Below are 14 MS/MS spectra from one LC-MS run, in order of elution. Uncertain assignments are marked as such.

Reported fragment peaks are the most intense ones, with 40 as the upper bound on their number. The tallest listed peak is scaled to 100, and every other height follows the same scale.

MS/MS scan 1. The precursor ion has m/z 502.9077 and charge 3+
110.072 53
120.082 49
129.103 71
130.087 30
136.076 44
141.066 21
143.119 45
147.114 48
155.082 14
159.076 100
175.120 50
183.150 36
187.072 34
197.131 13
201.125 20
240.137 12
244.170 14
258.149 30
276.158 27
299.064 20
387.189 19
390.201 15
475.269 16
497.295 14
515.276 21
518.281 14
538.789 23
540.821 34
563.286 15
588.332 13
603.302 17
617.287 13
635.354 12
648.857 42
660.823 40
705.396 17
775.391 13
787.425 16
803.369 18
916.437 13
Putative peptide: DADETK(me)EWIEEK
Estimated probability: 0.60
Could also be: DADETKE(me)WIEEK - 0.25
The peaks do not settle the modification site.
Marked peaks for the first candidate: {"147.114": "y1 +K", "276.158": "y2 +E", "518.281": "y4 +IE", "538.789": "y8 2+", "603.302": "y9 2+ +E", "660.823": "y10 2+ +D", "187.072": "b2 +DA", "129.103": "y1-H2O", "130.087": "y1-NH3", "258.149": "y2-H2O", "387.189": "y3-H2O", "159.076": "a2"}

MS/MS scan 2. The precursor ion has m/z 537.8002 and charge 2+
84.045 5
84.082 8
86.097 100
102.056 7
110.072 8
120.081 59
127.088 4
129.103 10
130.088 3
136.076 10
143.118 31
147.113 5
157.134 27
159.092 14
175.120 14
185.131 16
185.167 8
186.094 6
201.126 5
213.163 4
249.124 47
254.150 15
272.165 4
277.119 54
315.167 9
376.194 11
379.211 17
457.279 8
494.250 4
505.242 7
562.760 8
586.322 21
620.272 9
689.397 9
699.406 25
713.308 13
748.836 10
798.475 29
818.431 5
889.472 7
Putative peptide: FEVIEK(me)PQA
Estimated probability: 0.90
Marked peaks: {"315.167": "y3 +PQA", "457.279": "y4 +K(me)", "586.322": "y5 +E", "699.406": "y6 +I", "798.475": "y7 +V", "277.119": "b2 +FE", "249.124": "a2", "84.045": "E-H2O immonium", "86.097": "L/I immonium", "102.056": "E immonium", "120.081": "F immonium"}

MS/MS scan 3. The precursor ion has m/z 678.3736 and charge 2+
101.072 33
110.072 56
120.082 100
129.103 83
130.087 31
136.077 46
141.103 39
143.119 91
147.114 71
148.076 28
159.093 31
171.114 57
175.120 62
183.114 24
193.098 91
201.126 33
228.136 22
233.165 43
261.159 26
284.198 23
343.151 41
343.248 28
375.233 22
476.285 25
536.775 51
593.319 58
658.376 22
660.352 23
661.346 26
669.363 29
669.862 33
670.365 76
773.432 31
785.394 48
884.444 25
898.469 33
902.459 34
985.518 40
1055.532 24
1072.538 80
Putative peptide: GLLSSLDH(cam)TSIR
Estimated probability: 0.75
Marked peaks: {"175.120": "y1 +R", "375.233": "y3 +SI", "476.285": "y4 +T", "670.365": "y5 +H(cam)", "785.394": "y6 +D", "898.469": "y7 +L", "985.518": "y8 +S", "1072.538": "y9 +S", "536.775": "y9 2+", "593.319": "y10 2+ +L", "171.114": "b2 +GL", "284.198": "b3 +L", "1055.532": "y9-NH3", "143.119": "a2", "669.363": "prec-H2O 2+", "669.862": "prec-NH3 2+", "183.114": "internal LS-H2O", "201.126": "internal LS", "110.072": "H immonium"}

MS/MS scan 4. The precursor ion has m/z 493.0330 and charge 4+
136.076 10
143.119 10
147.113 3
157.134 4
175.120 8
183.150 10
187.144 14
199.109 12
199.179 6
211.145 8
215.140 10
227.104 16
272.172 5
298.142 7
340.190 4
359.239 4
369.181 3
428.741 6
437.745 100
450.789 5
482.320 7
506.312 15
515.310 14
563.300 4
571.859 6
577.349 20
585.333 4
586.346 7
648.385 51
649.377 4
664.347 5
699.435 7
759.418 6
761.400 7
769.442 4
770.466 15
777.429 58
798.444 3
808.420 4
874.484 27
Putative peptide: VLHGEQYLELYK(me)PLPR
Estimated probability: 0.35
Marked peaks: {"175.120": "y1 +R", "272.172": "y2 +P", "482.320": "y4 +PL", "450.789": "y7 2+ +LYK(me)", "515.310": "y8 2+ +E", "571.859": "y9 2+ +L", "664.347": "b6", "770.466": "y6-NH3", "506.312": "y8-H2O 2+", "136.076": "Y immonium"}

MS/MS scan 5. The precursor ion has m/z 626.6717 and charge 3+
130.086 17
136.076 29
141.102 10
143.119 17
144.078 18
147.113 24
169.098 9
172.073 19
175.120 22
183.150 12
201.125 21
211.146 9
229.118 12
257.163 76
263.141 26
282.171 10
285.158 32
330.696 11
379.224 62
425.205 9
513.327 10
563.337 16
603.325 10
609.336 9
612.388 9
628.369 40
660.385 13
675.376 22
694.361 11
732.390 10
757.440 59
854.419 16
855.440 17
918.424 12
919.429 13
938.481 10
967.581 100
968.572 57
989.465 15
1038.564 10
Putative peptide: APM(ox)VNPTLGVH(cam)EADLLK
Estimated probability: 0.30
Marked peaks: {"147.113": "y1 +K", "1038.564": "y9", "675.376": "y12 2+ +PTL", "732.390": "y13 2+ +N", "855.440": "y15 2+ +M(ox)V", "169.098": "b2 +AP", "130.086": "y1-NH3", "141.102": "a2"}

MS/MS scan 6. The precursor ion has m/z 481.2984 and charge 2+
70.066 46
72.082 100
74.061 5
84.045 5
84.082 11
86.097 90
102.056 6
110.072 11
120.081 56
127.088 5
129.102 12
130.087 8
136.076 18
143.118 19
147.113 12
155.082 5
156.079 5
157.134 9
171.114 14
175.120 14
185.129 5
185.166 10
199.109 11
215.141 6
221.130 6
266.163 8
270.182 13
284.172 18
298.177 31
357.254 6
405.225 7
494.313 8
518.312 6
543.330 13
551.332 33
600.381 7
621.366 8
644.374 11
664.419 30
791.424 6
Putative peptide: (fo)-GLVLGPIHK
Estimated probability: 0.70
Marked peaks: {"147.113": "y1 +K", "284.172": "y2 +H", "494.313": "y4 +PI", "551.332": "y5 +G", "664.419": "y6 +L", "199.109": "b2 +(fo)-GL", "298.177": "b3 +V", "129.102": "y1-H2O", "130.087": "y1-NH3", "266.163": "y2-H2O", "171.114": "a2", "270.182": "a3", "127.088": "internal GP-CO", "155.082": "internal GP", "405.225": "internal GPIH", "70.066": "P immonium", "72.082": "V immonium", "84.082": "K-NH3 immonium", "86.097": "L/I immonium", "110.072": "H immonium"}

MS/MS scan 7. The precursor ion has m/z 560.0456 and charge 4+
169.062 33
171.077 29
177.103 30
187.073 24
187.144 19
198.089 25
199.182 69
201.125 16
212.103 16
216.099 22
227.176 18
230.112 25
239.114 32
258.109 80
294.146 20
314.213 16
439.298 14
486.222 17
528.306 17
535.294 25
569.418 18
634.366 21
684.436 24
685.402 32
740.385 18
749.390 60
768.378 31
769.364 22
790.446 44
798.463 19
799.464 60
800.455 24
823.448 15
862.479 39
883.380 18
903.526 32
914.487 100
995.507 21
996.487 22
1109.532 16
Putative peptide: unknown

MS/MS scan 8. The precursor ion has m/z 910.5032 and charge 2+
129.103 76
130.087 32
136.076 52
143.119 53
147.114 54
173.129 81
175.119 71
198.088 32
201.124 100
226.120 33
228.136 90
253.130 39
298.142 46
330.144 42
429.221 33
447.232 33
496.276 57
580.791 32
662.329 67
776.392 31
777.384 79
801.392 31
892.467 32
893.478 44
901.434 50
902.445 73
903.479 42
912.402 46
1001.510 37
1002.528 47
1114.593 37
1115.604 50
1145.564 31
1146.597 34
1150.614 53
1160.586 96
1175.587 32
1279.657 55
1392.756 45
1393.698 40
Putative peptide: TVVQLEGDNK(fo)LVTTFK
Estimated probability: 0.40
Marked peaks: {"147.114": "y1 +K", "496.276": "y4 +TTF", "1150.614": "y10", "1279.657": "y11 +E", "1392.756": "y12 +L", "201.124": "b2 +TV", "129.103": "y1-H2O", "130.087": "y1-NH3", "173.129": "a2"}

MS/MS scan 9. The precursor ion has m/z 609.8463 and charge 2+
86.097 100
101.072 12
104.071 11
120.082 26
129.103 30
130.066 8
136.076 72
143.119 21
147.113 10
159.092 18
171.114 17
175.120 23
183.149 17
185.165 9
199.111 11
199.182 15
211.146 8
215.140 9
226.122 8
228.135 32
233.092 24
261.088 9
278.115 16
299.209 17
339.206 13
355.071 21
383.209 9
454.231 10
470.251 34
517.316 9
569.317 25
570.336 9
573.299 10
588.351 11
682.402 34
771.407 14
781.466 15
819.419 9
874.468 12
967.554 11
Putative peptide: no confident match

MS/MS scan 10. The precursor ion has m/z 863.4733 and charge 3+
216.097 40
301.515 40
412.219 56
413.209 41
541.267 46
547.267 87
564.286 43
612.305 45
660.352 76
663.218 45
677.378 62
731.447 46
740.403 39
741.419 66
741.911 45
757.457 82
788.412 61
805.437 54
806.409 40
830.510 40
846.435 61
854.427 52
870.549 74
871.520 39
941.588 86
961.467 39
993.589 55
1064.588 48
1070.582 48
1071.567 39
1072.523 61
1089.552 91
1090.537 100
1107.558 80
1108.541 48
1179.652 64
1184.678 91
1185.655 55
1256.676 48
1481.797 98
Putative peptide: QH(cam)LQIQSSQPSLNEAIQNLAAIK
Estimated probability: 0.30
Could also be: (cam)-QHLQIQSSQPSLNEAIQNLAAIK - 0.05
The peaks do not settle the modification site.
Marked peaks for the first candidate: {"757.457": "y7", "870.549": "y8 +I", "941.588": "y9 +A", "1184.678": "y11 +NE", "741.419": "y14 2+ +PSL", "564.286": "b4", "677.378": "b5 +I", "805.437": "b6 +Q", "1107.558": "b9 +SSQ", "547.267": "b4-NH3", "660.352": "b5-NH3", "788.412": "b6-NH3", "1089.552": "b9-H2O", "1090.537": "b9-NH3", "412.219": "internal PSLN", "541.267": "internal PSLNE", "612.305": "internal PSLNEA"}

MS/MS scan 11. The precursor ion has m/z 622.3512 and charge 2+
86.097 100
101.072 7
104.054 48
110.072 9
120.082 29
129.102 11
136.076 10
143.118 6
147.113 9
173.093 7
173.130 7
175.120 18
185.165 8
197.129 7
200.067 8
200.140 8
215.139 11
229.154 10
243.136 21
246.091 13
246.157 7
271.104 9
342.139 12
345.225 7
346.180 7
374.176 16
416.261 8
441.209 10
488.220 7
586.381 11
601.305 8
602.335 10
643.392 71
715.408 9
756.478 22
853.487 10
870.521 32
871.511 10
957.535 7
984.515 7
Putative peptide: (fo)-TLMNLGGLAVAR
Estimated probability: 0.85
Marked peaks: {"175.120": "y1 +R", "246.157": "y2 +A", "345.225": "y3 +V", "416.261": "y4 +A", "643.392": "y7 +GGL", "756.478": "y8 +L", "870.521": "y9 +N", "243.136": "b2 +(fo)-TL", "374.176": "b3 +M", "488.220": "b4 +N", "601.305": "b5 +L", "853.487": "y9-NH3", "215.139": "a2", "346.180": "a3", "246.091": "internal MN", "86.097": "L/I immonium", "104.054": "M immonium"}

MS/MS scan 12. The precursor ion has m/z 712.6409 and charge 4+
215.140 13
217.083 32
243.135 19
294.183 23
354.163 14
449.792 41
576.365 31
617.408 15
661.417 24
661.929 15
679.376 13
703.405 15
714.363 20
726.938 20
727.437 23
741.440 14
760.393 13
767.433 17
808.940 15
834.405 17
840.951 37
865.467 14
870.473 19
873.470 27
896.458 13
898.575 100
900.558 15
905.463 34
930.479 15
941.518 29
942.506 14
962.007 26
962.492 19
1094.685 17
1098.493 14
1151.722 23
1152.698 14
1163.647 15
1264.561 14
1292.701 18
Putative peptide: IVGYFVSGC(cam)DPSIMGIGPVPAISGALK(me)K
Estimated probability: 0.35
Marked peaks: {"617.408": "y6", "898.575": "y9 +PAI", "449.792": "y9 2+", "1094.685": "y11 +PV", "1151.722": "y12 +G", "576.365": "y12 2+", "661.417": "y14 2+ +GI", "726.938": "y15 2+ +M", "679.376": "b6", "1098.493": "b10", "1264.561": "b12-H2O", "294.183": "internal PVP", "727.437": "y15 2+ M+1"}

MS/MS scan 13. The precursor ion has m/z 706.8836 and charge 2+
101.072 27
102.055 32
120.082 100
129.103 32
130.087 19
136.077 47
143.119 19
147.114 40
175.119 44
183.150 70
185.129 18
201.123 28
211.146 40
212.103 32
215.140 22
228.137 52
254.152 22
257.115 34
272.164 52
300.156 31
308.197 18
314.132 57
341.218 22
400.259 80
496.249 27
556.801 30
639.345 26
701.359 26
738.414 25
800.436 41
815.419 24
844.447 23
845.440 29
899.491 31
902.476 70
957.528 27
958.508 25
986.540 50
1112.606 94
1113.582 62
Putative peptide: (fo)-DIGLSVVYYTVR
Estimated probability: 0.80
Marked peaks: {"175.119": "y1 +R", "701.359": "y5", "800.436": "y6 +V", "899.491": "y7 +V", "986.540": "y8 +S", "257.115": "b2 +(fo)-DI", "314.132": "b3 +G", "496.249": "b5-H2O", "136.077": "Y immonium"}

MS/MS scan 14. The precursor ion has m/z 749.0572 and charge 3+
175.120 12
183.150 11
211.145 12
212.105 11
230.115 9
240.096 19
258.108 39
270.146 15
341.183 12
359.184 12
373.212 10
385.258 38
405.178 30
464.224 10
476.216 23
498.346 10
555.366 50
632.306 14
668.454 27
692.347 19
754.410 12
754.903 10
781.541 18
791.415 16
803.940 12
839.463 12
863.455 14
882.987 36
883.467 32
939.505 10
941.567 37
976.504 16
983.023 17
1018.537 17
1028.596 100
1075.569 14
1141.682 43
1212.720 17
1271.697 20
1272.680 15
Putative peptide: (fo)-ASAFALQEQPVVNAVIDDTTK
Estimated probability: 0.35
Marked peaks: {"692.347": "y6", "791.415": "y7 +V", "976.504": "y9 +NA", "1075.569": "y10 +V", "1271.697": "y12 +PV", "258.108": "b3 +(fo)-ASA", "405.178": "b4 +F", "476.216": "b5 +A", "240.096": "b3-H2O", "230.115": "a3"}

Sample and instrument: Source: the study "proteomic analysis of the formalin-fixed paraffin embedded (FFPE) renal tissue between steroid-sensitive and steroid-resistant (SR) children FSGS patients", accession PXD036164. The origin of the sample is Homo sapiens. The digestion used trypsin. Run on Q Exactive HF, fragmented with HCD.